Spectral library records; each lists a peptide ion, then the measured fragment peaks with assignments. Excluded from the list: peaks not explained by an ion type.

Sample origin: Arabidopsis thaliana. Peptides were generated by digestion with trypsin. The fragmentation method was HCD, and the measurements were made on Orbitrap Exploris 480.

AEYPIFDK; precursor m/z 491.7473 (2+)
* 120.08	100 imm. F
* 129.10	51 y1-H2O
* 130.09	13 y1-NH3
* 136.08	23 imm. Y
* 147.11	20 y1
* 173.09	7 a2
* 201.09	5 b2
* 409.21	6 y3
* 522.29	6 y4
* 619.34	7 y5
* 782.41	3 y6
Chance of being right: 0.99

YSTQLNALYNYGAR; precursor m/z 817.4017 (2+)
* 136.08	43 imm. Y
* 175.12	25 y1
* 186.09	4 internal NA
* 212.10	11 internal TQ-H2O
* 223.11	14 a2
* 230.11	30 internal TQ
* 233.09	13 b2-H2O
* 251.10	15 b2
* 299.13	5 internal STQ-H2O
* 299.17	6 internal LNA
* 303.18	12 y3
* 317.15	7 internal STQ
* 334.14	14 b3-H2O
* 462.20	6 b4-H2O
* 466.24	9 y4
* 480.21	6 b4
* 580.28	21 y5
* 593.29	4 b5
* 743.34	53 y6
* 778.38	4 b7
* 856.43	45 y7
* 927.47	44 y8
* 1041.51	100 y9
* 1137.58	5 y10-NH3
* 1154.59	57 y10
* 1265.64	8 y11-NH3
* 1282.66	14 y11
* 1383.70	8 y12
* 1470.74	4 y13
Chance of being right: 0.99

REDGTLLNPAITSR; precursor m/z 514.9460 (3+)
* 175.12	100 y1
* 322.69	20 y6++
* 363.19	20 y3
* 541.24	19 b5-H2O
* 547.32	23 y5
* 559.24	32 b5
* 644.37	79 y6
* 672.33	64 b6
* 757.42	19 a7
* 758.42	23 y7
* 785.41	28 b7
* 899.46	27 b8
Chance of being right: 0.99